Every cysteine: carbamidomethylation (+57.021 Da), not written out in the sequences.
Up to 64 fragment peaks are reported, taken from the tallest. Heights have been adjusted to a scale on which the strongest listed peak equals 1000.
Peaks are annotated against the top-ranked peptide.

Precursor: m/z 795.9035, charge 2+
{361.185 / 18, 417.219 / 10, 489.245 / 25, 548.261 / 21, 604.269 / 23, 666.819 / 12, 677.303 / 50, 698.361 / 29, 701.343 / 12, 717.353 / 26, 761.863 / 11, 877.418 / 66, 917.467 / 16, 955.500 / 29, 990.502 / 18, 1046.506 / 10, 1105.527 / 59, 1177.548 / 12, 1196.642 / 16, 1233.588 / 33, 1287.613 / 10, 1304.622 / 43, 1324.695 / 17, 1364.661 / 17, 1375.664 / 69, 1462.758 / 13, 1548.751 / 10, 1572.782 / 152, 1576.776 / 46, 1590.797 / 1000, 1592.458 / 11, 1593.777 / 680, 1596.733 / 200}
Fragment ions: y6 = 698.361; y8 = 955.500; y10 = 1196.642; y11 = 1324.695; precursor = 1590.797
Proposed peptide: EHQQLGK(+72.02)GAFTFR
Assignment confidence: uncertain
Precursor neutral mass: 1589.792 Da

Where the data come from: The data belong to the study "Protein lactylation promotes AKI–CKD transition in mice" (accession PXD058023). This sample is of Mus musculus origin. Conditions of this sample: material: kidney. Digestion of the proteins employed trypsin. For these measurements the instrument was timsTOF Pro. The peak lists were processed by MaxQuant, which moves fragments of known charge to their 1+ m/z.